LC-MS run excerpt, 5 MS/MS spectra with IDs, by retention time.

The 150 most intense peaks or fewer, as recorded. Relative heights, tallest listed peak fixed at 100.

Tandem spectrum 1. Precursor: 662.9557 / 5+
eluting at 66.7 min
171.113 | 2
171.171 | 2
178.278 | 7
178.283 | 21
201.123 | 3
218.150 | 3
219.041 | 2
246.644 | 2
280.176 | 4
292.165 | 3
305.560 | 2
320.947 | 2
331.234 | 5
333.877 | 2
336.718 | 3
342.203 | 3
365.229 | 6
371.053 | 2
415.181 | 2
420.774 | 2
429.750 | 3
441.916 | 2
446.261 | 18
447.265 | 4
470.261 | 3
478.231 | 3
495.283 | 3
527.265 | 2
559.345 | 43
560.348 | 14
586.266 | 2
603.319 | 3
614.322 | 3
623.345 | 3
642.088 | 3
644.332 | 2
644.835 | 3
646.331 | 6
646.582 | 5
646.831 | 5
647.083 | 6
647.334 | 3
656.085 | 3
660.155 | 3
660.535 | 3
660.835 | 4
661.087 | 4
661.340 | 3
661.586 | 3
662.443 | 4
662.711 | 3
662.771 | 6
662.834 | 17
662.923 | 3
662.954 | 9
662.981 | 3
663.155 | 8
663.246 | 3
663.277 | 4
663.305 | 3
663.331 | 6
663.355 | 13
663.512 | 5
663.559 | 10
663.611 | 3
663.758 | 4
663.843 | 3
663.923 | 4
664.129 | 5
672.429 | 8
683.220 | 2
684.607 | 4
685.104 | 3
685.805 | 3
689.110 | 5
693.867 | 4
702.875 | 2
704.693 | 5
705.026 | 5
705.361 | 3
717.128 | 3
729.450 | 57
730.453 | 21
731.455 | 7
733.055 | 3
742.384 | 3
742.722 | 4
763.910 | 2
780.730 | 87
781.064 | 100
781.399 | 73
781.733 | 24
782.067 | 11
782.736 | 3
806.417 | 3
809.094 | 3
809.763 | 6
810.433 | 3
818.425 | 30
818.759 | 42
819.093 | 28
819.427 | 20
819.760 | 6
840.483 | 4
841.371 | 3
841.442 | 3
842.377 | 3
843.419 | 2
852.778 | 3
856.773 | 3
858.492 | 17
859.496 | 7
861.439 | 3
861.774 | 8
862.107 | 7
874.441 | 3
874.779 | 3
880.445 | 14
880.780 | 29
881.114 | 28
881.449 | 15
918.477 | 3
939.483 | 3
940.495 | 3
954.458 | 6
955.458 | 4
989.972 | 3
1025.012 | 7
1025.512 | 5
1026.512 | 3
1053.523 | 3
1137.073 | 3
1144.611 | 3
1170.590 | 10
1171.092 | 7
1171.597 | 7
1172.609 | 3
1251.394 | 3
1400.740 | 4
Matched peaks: 218.150 [y2+ +AK], 331.234 [y3+ +I], 446.261 [y4+ +D], 559.345 [y5+ +I], 280.176 [y5++], 672.429 [y6+ +I], 336.718 [y6++], 729.450 [y7+ +G], 365.229 [y7++], 858.492 [y8+ +E], 429.750 [y8++], 292.165 [b2+ +YK], 478.231 [b4+ +AD], 841.371 [b7+ +EAY], 954.458 [b8+ +L], 1053.523 [b9+ +V], 527.265 [b9++], 939.483 [b17++], 704.693 [b19+++ +AY], 742.384 [b20+++ +L], 1170.590 [b21++ +D], 780.730 [b21+++], 818.425 [b22+++ +I], 861.439 [b23+++ +E], 880.445 [b24+++ +G], 201.123 [y2-NH3+], 840.483 [y8-H2O+], 662.954 [prec^5], 171.113 [internal-GI], 342.203 [internal-LDI], 415.181 [internal-DIEG], 447.265 [y4+ 13C], 560.348 [y5+ 13C], 663.155 [prec^5 13C], 705.026 [b19+++ 13C], 705.361 [b19+++ 13C2], 730.453 [y7+ 13C], 731.455 [y7+ 13C2], 742.722 [b20+++ 13C], 781.064 [b21+++ 13C], 781.399 [b21+++ 13C2], 781.733 [b21+++ 13C3], 818.759 [b22+++ 13C], 819.093 [b22+++ 13C2], 819.427 [b22+++ 13C3], 842.377 [b7+ 13C], 859.496 [y8+ 13C], 861.774 [b23+++ 13C], 862.107 [b23+++ 13C2], 880.780 [b24+++ 13C], 881.114 [b24+++ 13C2], 881.449 [b24+++ 13C3], 955.458 [b8+ 13C], 1171.092 [b21++ 13C], 1171.597 [b21++ 13C2]
Match: YKADEAYLVGEGKKPIDAYLDIEGIIDIAK (prob. 99%)
Calculated mass: 3309.7384 Da
Intensity explained: 71%
Residues the ladder does not order: Y1-K2, A3-D4, E5-Y7, G10-D17, A18-Y19, A29-K30

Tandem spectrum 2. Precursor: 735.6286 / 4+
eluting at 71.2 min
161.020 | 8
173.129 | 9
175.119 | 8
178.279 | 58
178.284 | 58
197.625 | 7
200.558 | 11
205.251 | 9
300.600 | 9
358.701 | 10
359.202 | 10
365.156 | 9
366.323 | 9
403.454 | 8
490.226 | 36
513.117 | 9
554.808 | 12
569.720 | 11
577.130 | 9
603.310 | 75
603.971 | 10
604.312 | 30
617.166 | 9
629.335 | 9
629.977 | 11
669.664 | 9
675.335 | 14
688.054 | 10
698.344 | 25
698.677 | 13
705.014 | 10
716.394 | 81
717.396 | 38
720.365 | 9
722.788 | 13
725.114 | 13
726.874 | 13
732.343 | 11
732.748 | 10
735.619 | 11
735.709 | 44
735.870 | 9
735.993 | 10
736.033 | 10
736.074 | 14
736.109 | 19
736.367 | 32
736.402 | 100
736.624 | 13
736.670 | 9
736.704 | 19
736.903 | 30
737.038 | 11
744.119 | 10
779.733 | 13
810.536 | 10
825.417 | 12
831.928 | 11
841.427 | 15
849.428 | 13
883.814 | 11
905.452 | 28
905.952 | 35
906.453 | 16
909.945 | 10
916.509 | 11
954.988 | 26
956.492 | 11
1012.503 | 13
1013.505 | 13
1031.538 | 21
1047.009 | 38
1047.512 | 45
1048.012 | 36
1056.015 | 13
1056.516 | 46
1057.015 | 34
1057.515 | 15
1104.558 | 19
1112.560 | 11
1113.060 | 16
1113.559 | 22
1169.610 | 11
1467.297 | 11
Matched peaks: 175.119 [y1+ +R], 490.226 [y4+ +DEA], 603.310 [y5+ +I], 716.394 [y6+ +L], 358.701 [y6++], 916.509 [y8+ +SI], 1031.538 [y9+ +D], 726.874 [b12++], 905.452 [b15++ +IDE], 603.971 [b15+++], 954.988 [b16++ +V], 1012.503 [b17++ +D], 675.335 [b17+++], 1056.015 [b18++ +S], 1112.560 [b19++ +I], 779.733 [b20+++ +L], 831.928 [b14-H2O++], 1047.009 [b18-H2O++], 604.312 [y5+ 13C], 717.396 [y6+ 13C], 905.952 [b15++ 13C], 906.453 [b15++ 13C2], 1047.512 [b18-H2O++ 13C], 1048.012 [b18-H2O++ 13C2], 1113.060 [b19++ 13C], 1113.559 [b19++ 13C2]
Match: EQM(ox)VQRPLHFAVIDEVDSILIDEAR (prob. 90%)
Calculated mass: 2938.4859 Da
Intensity explained: 41%
Residues the ladder does not order: E1-V12, I13-E15, D22-A24

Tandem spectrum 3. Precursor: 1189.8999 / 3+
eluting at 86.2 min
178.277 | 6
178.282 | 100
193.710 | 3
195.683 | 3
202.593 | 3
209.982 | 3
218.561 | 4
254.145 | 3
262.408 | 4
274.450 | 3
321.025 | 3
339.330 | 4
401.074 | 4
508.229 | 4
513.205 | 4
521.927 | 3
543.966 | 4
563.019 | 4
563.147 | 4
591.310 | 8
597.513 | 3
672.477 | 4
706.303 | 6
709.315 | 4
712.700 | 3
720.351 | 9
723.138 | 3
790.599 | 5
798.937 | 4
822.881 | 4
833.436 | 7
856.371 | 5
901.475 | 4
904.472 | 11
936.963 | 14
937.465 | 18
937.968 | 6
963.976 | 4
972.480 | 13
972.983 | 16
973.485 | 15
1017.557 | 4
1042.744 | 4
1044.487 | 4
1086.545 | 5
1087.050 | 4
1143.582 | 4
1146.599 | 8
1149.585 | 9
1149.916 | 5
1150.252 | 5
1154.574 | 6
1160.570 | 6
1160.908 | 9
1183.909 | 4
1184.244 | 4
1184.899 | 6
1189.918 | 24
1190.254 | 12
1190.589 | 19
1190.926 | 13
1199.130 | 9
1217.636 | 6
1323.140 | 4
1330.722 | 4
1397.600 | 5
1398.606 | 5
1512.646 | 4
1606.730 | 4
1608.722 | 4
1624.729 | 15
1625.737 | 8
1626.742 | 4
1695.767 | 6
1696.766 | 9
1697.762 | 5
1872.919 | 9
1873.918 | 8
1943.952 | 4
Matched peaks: 591.310 [y6+], 720.351 [y7+ +E], 833.436 [y8+ +I], 904.472 [y9+ +A], 1017.557 [y10+ +I], 1146.599 [y11+ +E], 1217.636 [y12+ +A], 1330.722 [y13+ +L], 1872.919 [y18+], 936.963 [y18++], 1943.952 [y19+ +A], 972.480 [y19++], 706.303 [b6+], 1397.600 [b12+], 1624.729 [b14+ +NI], 1695.767 [b15+ +A], 963.976 [y19-NH3++], 1606.730 [b14-H2O+], 937.465 [y18++ 13C], 937.968 [y18++ 13C2], 972.983 [y19++ 13C], 973.485 [y19++ 13C2], 1398.606 [b12+ 13C], 1625.737 [b14+ 13C], 1626.742 [b14+ 13C2], 1696.766 [b15+ 13C], 1697.762 [b15+ 13C2], 1873.918 [y18+ 13C]
Match: GEEQYVFADC[+71.0371]AINIAPDSQDLAEIAIESANTAK (prob. 90%)

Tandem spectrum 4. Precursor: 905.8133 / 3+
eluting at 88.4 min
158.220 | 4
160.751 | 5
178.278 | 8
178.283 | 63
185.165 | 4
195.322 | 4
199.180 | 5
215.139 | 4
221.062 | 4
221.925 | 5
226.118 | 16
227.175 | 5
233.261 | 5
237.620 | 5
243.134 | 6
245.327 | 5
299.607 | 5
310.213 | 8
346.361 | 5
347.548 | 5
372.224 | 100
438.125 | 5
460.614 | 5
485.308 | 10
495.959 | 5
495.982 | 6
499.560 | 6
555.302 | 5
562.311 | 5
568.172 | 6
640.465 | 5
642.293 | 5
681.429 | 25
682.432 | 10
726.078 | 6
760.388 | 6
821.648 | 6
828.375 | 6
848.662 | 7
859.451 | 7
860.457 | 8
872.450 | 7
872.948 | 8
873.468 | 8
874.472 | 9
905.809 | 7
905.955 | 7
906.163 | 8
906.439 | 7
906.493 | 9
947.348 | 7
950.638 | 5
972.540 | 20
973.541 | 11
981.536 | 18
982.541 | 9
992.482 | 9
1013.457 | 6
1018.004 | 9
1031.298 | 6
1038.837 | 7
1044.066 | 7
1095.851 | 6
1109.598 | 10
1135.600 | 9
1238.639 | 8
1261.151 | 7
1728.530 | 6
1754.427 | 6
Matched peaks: 372.224 [y3+ +PQK], 485.308 [y4+ +L], 681.429 [y6+ +PV], 981.536 [y9+ +GNE], 1109.598 [y10+ +Q], 555.302 [y10++], 1238.639 [y11+ +E], 872.450 [y15++], 227.175 [b2+ +IL], 873.468 [b8+], 972.540 [b9+ +V], 1135.600 [b10+ +Y], 199.180 [a2+], 905.809 [prec+++], 215.139 [internal-LE-CO], 226.118 [internal-PQ], 243.134 [internal-LE], 310.213 [internal-PVL], 682.432 [y6+ 13C], 872.948 [y15++ 13C], 874.472 [b8+ 13C], 973.541 [b9+ 13C], 982.541 [y9+ 13C]
Match: ILLEDFAAVYTQLEQGNEPVLPQK (prob. 90%)
Calculated mass: 2714.4167 Da
Intensity explained: 49%
Residues the ladder does not order: L3-A8, T11-L13, G16-E18, P19-V20, P22-K24

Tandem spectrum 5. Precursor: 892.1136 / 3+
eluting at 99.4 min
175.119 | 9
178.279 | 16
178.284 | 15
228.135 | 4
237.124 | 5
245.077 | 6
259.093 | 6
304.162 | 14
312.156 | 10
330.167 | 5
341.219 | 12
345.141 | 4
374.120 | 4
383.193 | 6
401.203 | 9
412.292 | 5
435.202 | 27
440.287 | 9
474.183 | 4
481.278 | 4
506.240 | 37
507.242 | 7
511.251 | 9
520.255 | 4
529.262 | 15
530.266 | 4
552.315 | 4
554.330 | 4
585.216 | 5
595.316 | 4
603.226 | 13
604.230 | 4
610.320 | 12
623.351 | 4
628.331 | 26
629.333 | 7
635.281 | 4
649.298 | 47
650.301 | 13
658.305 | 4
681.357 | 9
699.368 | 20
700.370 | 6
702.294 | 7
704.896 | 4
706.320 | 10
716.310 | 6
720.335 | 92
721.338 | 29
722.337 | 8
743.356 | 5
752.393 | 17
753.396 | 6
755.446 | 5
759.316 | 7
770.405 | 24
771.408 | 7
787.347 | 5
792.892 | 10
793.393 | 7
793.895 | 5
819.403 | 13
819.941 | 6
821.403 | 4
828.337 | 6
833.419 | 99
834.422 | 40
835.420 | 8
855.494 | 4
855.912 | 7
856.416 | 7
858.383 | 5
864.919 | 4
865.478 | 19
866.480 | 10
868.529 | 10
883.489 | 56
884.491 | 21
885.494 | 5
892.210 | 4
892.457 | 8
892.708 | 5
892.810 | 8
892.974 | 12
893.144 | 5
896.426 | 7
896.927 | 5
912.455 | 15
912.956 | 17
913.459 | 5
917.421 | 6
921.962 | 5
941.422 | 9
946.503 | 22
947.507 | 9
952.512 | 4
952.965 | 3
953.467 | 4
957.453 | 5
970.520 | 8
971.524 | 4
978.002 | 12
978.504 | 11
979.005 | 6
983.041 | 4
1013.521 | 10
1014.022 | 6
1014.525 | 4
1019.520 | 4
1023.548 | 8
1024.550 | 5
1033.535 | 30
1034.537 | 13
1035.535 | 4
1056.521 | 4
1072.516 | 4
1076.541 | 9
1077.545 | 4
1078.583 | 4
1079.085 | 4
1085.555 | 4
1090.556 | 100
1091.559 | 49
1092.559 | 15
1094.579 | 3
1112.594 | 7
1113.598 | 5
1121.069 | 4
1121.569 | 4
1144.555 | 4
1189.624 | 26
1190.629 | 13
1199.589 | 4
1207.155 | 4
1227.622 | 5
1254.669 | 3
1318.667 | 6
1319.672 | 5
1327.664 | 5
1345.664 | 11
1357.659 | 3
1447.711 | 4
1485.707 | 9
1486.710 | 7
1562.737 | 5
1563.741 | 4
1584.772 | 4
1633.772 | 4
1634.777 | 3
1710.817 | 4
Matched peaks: 175.119 [y1+ +R], 304.162 [y2+ +E], 435.202 [y3+ +M], 506.240 [y4+ +A], 635.281 [y5+ +E], 706.320 [y6+ +A], 819.403 [y7+ +I], 1019.520 [y9+ +SL], 1076.541 [y10+ +G], 330.167 [b3+ +ESI], 401.203 [b4+ +A], 529.262 [b5+ +Q], 312.156 [b3-H2O+], 383.193 [b4-H2O+], 511.251 [b5-H2O+], 507.242 [y4+ 13C], 530.266 [b5+ 13C], 1077.545 [y10+ 13C]
Match: ESIAQIAAISAADEEVGSLIAEAMER (prob. 90%)
Calculated mass: 2673.3167 Da
Intensity explained: 12%
Residues the ladder does not order: E1-I3, I6-V16, S18-L19

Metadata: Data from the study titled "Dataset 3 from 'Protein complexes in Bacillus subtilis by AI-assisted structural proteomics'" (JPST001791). Source species: Bacillus subtilis subsp. subtilis str. 168. The sample: strain: 168; material: cells, soluble proteome; treatment: in-cell crosslinking with DSSO; extract: crosslinked peptides enriched by cation exchange and size exclusion chromatography. Proteins were cut into peptides with trypsin. Mass spectrometer used: Orbitrap Fusion Lumos.